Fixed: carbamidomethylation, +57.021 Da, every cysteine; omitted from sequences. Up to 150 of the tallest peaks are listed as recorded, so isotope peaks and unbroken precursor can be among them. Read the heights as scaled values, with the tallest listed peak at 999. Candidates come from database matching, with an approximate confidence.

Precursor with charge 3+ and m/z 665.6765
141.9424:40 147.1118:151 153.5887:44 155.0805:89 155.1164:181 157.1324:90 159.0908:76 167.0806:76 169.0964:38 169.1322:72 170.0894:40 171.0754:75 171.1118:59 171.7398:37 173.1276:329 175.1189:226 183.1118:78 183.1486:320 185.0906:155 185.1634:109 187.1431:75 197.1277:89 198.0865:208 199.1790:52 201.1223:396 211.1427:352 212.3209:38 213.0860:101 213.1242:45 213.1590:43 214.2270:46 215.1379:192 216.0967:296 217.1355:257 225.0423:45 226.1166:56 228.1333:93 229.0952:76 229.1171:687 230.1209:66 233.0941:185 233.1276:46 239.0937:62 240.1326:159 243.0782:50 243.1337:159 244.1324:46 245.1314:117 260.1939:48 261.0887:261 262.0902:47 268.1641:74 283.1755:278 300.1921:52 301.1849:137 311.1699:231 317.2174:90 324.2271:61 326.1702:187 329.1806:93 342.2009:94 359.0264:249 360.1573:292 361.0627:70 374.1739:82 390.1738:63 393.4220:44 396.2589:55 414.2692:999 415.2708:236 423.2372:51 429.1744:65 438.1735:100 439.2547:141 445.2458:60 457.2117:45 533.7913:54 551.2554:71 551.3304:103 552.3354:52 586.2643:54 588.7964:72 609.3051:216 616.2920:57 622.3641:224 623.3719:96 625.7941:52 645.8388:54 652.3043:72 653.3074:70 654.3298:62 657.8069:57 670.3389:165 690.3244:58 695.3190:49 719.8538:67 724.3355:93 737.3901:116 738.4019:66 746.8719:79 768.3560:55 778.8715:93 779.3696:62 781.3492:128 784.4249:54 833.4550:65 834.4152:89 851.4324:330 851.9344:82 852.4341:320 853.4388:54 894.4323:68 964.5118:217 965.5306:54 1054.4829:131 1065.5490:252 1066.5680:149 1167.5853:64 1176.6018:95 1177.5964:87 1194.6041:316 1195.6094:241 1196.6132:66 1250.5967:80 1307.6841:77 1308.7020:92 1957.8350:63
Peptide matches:
#1 AGSIVEMIETLNDAHPGLK, probability 99%
Modifications: none; Calculated monoisotopic mass: 1994.0143 Da; Error: -3.3 ppm; Backbone bonds with an ion: 13 of 18; From protein: Molybdopterin synthase sulfur carrier subunit (NITMOv2_2400, A0A0K2GCY2); Protein positions: 24-42; Species: Nitrospira moscoviensis
Peak annotations: y4 (414.2692), y8 (851.4324), y8 M+1 (852.4341), y11 (1194.6041), b3 (216.0967), int(VEM) (360.1573), y11 M+1 (1195.6094), y4 M+1 (415.2708), b4-H2O (311.1699), y6 (622.3641), y9 (964.5118), b3-H2O (198.0865), y1 (147.1118), a4 (301.1849), y7 (737.3901), y5 (551.3304), int(NDAH) (438.1735), y6 M+1 (623.3719), y11-H2O (1176.6018), int(IVE) (342.2009), b4 (329.1806), y3 (317.2174), y11-H2O M+1 (1177.5964), int(EMI) (374.1739), y12 (1307.6841), int(PGL) (268.1641), y11-H2O++ (588.7964), y11 M+2 (1196.6132), y4-H2O (396.2589), y8 M+2 (853.4388), y12-NH3++ (645.8388), y3-NH3 (300.1921), y5 M+1 (552.3354), y2 (260.1939)

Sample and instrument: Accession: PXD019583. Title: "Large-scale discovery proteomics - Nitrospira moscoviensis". Taxon: Nitrospira moscoviensis. Sample conditions: run type: fraction series; strain: M-1; genome: NZ_CP011801.1; material: cells; medium: NOB mineral salts medium with nitrite; setting: membrane bioreactor, steady state; extract: soluble protein fraction, high pH reversed-phase fractionated; fraction: high pH fraction 6. The sample was digested using trypsin. Run on Q Exactive.